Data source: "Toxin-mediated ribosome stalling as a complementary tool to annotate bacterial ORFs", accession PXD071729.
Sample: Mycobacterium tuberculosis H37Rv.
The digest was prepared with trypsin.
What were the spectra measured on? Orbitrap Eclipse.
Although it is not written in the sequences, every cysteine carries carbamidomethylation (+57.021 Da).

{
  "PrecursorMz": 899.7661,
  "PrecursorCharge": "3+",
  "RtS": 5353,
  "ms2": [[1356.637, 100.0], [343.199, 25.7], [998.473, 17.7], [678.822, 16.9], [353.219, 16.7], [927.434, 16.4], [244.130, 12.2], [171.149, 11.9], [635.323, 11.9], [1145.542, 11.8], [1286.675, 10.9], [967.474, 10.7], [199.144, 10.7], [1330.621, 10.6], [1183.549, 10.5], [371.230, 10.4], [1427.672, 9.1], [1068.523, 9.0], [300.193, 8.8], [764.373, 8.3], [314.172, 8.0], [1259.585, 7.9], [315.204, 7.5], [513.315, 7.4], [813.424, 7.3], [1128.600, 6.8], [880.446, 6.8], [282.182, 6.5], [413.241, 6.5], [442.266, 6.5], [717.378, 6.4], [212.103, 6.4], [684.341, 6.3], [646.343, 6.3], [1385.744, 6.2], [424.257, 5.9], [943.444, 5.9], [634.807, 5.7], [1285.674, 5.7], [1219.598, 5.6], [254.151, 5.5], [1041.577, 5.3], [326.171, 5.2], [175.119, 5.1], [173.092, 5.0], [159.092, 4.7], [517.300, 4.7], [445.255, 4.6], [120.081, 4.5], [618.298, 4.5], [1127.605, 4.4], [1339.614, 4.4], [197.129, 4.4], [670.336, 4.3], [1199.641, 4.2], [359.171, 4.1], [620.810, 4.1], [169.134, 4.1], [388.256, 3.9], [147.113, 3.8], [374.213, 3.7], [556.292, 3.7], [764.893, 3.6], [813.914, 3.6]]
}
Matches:
1. WAEQHKYPVEVFDTSYAEEAGIK - 0.99
Mods: none; Molecular formula: C124H177N29O39; Theoretical neutral mass: 2696.2758 Da; Error: +0.2 ppm; Intensity explained: 22%; Backbone bonds with an ion: 12 of 22; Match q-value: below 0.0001; Source protein: Peptide chain release factor 2 (prfB, P9WHG1); Residues: 156-178; Measured neutral mass: 2696.276 Da; Residues the ladder does not order: W1-Y7, P8-E10, A20-I22
Fragment matches: 120.081 [Imm-F], 147.113 [y1], 159.092 [Imm-W], 300.193 [y3-NH3], 326.171 [PVE internal], 359.171 [a3], 371.230 [y4-NH3], 388.256 [y4], 517.300 [y5], 634.807 [b10^2+], 646.343 [y6], 684.341 [b11^2+], 717.378 [y7], 880.446 [y8], 943.444 [b7], 967.474 [y9], 1068.523 [y10], 1183.549 [y11], 1330.621 [y12]
Looks chimeric with: DVVVVSASGEEIVGPIAR, 2+, precursor 898.99. Ions: 175.119 [y1], 314.172 [b3], 413.241 [b4], 513.315 [y5], 1127.605 [y11], 1285.674 [y13]